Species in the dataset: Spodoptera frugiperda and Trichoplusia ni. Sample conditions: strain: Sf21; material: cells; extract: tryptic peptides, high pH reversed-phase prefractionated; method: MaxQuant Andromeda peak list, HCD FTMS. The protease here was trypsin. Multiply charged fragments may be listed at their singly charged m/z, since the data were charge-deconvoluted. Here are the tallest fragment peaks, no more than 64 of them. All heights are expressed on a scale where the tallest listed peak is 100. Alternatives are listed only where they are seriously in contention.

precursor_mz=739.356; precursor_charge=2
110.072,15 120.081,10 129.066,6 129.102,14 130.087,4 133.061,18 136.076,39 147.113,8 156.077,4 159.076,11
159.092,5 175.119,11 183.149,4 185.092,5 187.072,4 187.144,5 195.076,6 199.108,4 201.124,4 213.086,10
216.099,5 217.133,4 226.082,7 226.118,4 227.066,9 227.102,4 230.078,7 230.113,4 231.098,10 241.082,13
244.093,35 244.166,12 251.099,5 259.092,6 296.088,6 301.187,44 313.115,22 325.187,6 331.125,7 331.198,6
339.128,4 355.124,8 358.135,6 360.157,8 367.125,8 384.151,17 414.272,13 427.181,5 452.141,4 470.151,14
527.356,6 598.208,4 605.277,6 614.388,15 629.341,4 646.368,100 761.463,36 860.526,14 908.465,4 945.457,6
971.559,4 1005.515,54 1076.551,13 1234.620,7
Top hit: DQSAAPFDPVQFR
Probability correct: 0.99
Could also be: none found
Calculated mass: 1476.6997 Da; Intensity explained: 46%; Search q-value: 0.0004; Measured neutral mass: 1476.697 Da; Stretches of unproven order: D1-Q2, F7-D8, P9-F12
Labelled peaks: F immonium = 120.08, int. SA = 159.08, y1 = 175.12, int. DP-CO = 185.09, int. DP = 213.09, a2 = 216.10, b2-H2O = 226.08, b2-NH3 = 227.07, int. SAA = 230.11, b2 = 244.09, b3-H2O = 313.12, int. PVQ = 325.19, b3 = 331.13, int. PFD = 360.16, b4-H2O = 384.15, y5-NH3 = 629.34, y5 = 646.37, y7 = 908.47, y8 = 1005.52, y9 = 1076.55, y11 = 1234.62